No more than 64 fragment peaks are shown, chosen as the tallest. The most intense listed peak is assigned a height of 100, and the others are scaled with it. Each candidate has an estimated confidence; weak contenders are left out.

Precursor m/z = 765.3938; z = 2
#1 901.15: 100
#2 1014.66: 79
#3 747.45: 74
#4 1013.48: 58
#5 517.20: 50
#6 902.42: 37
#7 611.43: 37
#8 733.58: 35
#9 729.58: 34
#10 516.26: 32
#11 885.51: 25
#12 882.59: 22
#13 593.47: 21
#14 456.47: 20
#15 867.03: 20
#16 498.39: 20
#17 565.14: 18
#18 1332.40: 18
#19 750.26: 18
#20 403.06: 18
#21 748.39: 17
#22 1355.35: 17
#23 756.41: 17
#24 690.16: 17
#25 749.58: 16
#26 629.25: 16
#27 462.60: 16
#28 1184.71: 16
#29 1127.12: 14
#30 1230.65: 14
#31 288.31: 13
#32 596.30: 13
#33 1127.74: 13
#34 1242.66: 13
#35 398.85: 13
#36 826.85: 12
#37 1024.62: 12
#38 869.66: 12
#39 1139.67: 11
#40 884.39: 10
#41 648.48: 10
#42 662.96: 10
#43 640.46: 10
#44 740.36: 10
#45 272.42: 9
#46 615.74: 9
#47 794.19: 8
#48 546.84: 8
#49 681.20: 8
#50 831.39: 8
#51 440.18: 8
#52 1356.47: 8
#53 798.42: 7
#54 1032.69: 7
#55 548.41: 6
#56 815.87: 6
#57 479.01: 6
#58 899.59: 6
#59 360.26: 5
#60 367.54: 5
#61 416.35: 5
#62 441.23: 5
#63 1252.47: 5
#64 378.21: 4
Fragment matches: y2 at 288.31 | y4 at 517.20 | y7 at 901.15 | y8 at 1014.66 | y9 at 1127.74 | y10 at 1184.71 | b5 at 516.26 | b6 at 629.25 | b9 at 1013.48 | b11 at 1242.66 | y6-18^2 at 378.21 | y7-17 at 884.39 | b7-17 at 740.36 | b4 or y3 at 403.06
Proposed peptide: DTEGLIQE(me)INDLR
P(correct): 0.90
Other candidates: none close
Molecular formula: C64H108N18O25
Error: -0.2 ppm
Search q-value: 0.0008
Source protein: Liprin-beta-1 (PPFIBP1, Q86W92)
Location: 199-211
Protein's organism: Homo sapiens
Neutral mass: 1528.773 Da
Order not fixed by the main ion series: D1-E3, Q7-I9, N10-D11, L12-R13

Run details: Species: Homo sapiens. Protein cleavage by trypsin. Fragment tolerance: 0.5 m/z.